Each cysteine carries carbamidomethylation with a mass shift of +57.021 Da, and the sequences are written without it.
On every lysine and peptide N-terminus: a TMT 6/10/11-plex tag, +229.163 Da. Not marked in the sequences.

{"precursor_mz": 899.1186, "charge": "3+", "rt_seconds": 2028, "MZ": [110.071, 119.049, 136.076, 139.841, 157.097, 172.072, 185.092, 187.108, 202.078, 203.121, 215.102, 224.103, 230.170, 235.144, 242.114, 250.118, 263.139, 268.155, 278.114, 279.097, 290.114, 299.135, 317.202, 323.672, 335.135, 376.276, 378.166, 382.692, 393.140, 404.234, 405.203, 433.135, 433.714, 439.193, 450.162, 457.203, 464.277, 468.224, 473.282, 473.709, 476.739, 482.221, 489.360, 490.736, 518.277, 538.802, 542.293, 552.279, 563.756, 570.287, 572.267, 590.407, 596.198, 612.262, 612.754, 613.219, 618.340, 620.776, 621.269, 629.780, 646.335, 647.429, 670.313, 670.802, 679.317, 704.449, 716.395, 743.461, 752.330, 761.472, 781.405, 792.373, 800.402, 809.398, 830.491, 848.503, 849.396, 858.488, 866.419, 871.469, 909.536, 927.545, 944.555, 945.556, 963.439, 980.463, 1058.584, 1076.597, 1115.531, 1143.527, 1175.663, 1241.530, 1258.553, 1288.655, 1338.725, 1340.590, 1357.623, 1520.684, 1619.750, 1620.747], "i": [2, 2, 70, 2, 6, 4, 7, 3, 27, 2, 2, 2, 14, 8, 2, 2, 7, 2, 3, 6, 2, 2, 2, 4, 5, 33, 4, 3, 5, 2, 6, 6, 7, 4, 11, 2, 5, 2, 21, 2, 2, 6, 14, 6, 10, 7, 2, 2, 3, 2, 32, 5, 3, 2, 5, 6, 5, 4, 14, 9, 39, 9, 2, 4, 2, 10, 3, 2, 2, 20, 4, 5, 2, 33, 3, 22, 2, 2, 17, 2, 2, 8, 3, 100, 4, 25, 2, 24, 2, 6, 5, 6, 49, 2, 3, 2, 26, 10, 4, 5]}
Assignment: SSNQYGNYDVYVMP(ox)AGGGTIK - almost certain, 99%
PTMs: oxidation on P14 | Molecular formula: C113[13C]8H185N27[15N]2O38S | Theoretical neutral mass: 2694.3365 Da | Precursor error: -0.9 ppm | Share of listed intensity explained: 76% | Order not shown by the fragments: P14-A15
Assignments: 136.076 immonium Y, 157.097 internal P(ox)A-CO, 172.072 internal GN, 185.092 internal P(ox)A, 187.108 internal DV-CO, 215.102 internal DV, 230.170 intact tag, 235.144 internal VY-CO, 242.114 internal P(ox)AG, 250.118 internal NY-CO, 263.139 internal VY, 278.114 internal NY, 279.097 internal YD, 299.135 internal P(ox)AGG, 317.202 b1, 335.135 internal YGN, 376.276 y1, 378.166 internal YDV, 393.140 internal NYD, 404.234 b2, 450.162 internal GNYD, 457.203 internal P(ox)AGGGT, 464.277 y8-H2O^2, 473.282 y8^2, 489.360 y2, 518.277 b3, 538.802 y9^2, 590.407 y3, 618.340 a4, 646.335 b4, 647.429 y4, 704.449 y5, 743.461 y6-H2O, 761.472 y6, 781.405 a5, 792.373 b5-NH3, 809.398 b5, 849.396 b6-NH3, 866.419 b6, 927.545 y8-H2O, 945.556 y8, 963.439 b7-NH3, 980.463 b7, 1058.584 y9-H2O, 1076.597 y9, 1115.531 a8, 1143.527 b8, 1175.663 y10, 1241.530 b9-NH3, 1258.553 b9, 1338.725 y11, 1340.590 b10-NH3, 1357.623 b10, 1520.684 b11, 1619.750 b12, 1620.747 b12 13C

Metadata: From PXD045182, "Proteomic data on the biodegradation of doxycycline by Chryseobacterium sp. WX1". Origin (species): Chryseobacterium sp. P567. Sample conditions: strain: WX1; material: cells; time: 24 h; medium: doxycycline degradation medium. Protease used: trypsin. Acquisition: HCD on Orbitrap Exploris 480.